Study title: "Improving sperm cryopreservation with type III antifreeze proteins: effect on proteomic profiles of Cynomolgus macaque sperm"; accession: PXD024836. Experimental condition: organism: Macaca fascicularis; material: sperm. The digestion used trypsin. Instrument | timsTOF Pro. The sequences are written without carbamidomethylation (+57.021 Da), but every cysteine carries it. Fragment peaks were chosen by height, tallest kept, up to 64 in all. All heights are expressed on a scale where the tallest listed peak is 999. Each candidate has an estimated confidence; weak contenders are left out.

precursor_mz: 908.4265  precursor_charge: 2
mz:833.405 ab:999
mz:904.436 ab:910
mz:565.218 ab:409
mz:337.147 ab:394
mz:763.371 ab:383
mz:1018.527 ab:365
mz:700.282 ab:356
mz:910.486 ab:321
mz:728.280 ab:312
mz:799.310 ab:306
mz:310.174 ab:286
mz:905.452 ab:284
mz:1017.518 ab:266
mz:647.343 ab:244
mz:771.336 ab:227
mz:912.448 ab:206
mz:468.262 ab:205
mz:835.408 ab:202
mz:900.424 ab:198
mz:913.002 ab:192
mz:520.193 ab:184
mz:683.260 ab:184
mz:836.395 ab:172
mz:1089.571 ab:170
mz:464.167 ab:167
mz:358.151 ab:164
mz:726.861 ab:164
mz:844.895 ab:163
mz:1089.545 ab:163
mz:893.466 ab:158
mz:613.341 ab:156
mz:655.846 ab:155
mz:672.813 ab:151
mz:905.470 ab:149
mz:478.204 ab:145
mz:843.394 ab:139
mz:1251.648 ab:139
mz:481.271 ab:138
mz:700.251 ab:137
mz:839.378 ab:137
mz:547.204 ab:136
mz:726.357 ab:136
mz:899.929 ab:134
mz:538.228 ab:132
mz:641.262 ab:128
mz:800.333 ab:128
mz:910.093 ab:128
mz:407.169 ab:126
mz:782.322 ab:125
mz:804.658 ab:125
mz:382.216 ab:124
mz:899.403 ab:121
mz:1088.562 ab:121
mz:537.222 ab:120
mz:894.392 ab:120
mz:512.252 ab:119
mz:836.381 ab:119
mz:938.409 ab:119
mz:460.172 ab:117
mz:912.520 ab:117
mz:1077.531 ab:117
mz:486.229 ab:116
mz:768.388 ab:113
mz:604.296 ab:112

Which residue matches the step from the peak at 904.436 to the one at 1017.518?
They sit 113.082 apart, and that matches leucine or isoleucine (L/I) (residue mass 113.084).

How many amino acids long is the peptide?
It has 17 residues.

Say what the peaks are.
310.174 y2+
647.343 y5+
833.405 y7+
904.436 y8+
1017.518 y9+
1088.562 y10+
726.357 y13++
836.395 y15++
565.218 b6+
728.280 b7+
799.310 b8+
547.204 b6-H2O+
894.392 b9-H2O+
537.222 a6+
700.282 a7+
726.861 y13++ isotope

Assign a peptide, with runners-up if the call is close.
{"SGGYAEYALAADHTVYK": 0.99}

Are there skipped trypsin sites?
Count: 0.

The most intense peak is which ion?
mz=833.405; ion=y7+; description=the last 7 residues (ADHTVYK), charge 1+

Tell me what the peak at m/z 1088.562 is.
The ion observed at m/z 1088.562 is y10+. It represents the last 10 residues (ALAADHTVYK), charge 1+.

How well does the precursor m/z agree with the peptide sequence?
Using the theoretical m/z of 908.4310, one obtains an error of -5.0 ppm.